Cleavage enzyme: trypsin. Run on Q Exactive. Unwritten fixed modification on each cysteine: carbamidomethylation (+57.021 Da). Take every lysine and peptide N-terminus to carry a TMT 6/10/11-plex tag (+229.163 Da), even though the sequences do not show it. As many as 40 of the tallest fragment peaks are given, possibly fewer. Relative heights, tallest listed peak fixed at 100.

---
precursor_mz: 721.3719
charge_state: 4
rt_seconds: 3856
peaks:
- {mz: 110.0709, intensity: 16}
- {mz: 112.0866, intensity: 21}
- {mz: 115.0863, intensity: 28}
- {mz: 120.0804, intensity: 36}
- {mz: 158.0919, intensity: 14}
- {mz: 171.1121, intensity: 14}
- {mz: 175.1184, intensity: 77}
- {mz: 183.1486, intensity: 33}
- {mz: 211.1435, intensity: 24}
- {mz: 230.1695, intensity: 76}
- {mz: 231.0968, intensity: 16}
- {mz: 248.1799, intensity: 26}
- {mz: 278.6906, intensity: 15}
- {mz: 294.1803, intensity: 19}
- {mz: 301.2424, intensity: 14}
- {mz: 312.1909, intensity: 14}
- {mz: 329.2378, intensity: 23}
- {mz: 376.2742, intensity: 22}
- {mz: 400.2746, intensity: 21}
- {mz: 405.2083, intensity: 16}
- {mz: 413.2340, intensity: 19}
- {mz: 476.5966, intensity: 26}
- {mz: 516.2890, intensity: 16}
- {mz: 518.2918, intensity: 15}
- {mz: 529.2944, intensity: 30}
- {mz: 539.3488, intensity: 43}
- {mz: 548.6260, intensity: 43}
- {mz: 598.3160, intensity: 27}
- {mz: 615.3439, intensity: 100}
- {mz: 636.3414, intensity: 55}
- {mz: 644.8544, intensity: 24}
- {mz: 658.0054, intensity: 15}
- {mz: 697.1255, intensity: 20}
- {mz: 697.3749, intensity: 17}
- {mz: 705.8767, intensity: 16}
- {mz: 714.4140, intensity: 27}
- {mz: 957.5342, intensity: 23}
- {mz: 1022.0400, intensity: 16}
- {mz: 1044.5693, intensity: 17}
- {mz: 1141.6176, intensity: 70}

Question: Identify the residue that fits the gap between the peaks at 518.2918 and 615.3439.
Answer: Difference 97.0521, in line with proline (P) (residue mass 97.0528).

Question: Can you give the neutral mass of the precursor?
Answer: The expression (m/z − 1.00728) × 4 evaluates to 2881.458 Da.

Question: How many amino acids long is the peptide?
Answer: A total of 24 residues.

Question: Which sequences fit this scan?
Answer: VARPTSSEVDRFS[Phospho]PSGSVVPLTER
ID confidence: 98%

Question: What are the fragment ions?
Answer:
R-17 immonium	112.09
F immonium	120.08
y1-17	158.09
y1	175.12
int. PL-28	183.15
int. PL	211.14
cleaved tag	230.17
int. TE	231.10
b3^2	278.69
int. PLT-18	294.18
a1	301.24
int. PLT	312.19
b1	329.24
b2	400.27
y3	405.21
b11^3	476.60
y4	518.29
b8^2	529.29
b3-17	539.35
y5-17	598.32
y5	615.34
b10^2	636.34
b11-17^2	705.88
y6	714.41
y9	957.53
y10	1044.57
y11	1141.62

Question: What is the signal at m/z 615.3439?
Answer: The ion y5 gives the peak at m/z 615.3439; it corresponds to the last 5 residues (PLTER), charge 1+.

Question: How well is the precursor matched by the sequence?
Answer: With a calculated m/z of 721.3707, the error comes to +1.6 ppm.